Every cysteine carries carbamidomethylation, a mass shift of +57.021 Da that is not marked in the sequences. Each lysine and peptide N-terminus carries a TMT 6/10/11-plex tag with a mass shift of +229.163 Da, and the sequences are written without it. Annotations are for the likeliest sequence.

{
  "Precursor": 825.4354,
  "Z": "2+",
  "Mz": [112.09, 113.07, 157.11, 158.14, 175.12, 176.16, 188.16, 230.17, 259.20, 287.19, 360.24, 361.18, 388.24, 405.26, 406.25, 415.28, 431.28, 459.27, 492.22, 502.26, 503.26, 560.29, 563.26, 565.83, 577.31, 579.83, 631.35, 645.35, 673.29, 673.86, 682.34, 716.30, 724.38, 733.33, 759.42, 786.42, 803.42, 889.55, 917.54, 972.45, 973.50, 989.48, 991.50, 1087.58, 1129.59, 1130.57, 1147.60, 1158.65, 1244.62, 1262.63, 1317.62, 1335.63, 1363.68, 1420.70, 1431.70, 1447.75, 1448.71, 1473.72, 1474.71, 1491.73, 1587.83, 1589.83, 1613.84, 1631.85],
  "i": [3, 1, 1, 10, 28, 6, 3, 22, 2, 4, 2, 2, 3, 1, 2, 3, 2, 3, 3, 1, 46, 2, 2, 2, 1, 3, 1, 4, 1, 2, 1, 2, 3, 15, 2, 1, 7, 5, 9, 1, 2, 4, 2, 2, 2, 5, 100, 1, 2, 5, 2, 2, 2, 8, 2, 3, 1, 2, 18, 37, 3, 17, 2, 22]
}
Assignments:
- 175.12: y1
- 361.18: y3
- 492.22: y4
- 563.26: y5
- 733.33: y7
- 1147.60: y9
- 1262.63: y10
- 1363.68: y11
- 682.34: y11^2+
- 287.19: b1
- 388.24: b2
- 503.26: b3
- 560.29: b4
- 917.54: b5
- 1158.65: b8
- 579.83: b8^2+
- 645.35: b9^2+
- 673.86: b10^2+
- 157.11: y1-H2O
- 716.30: y7-NH3
- 1129.59: y9-H2O
- 1130.57: y9-NH3
- 1244.62: y10-H2O
- 259.20: a1
- 360.24: a2
- 889.55: a5
- 415.28: int(GK)
- 112.09: imm R-NH3
- 230.17: tag ion
Peptide: GTDGKP[Oxidation]GAMGER (98%)
Modified residues: oxidation on P6; Theoretical neutral mass: 1648.8608 Da; Source protein: Uncharacterized protein (NEMVEDRAFT_v1g204742, A7S046); Neutral mass: 1648.856 Da; Order not fixed by the main ion series: P6-G7

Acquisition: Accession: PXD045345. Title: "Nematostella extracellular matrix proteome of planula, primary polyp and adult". The sample material stems from Nematostella vectensis. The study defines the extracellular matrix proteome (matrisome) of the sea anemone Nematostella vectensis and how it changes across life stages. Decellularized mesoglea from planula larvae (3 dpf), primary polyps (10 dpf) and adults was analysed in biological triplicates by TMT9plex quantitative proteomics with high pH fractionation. Mesoglea decellularized with N-lauryl-sarcosinate and water washes; proteins solubilized in 1 M DTT at 90 °C, TCA precipitated, SP3 trypsin digestion, TMT10plex labelling pooled as TMT9plex, offline high pH RP fractionation, LC-MS/MS on Q Exactive. Sample details: material: decellularized mesoglea (extracellular matrix). Enzymatic digestion was performed using trypsin. The data come from Q Exactive.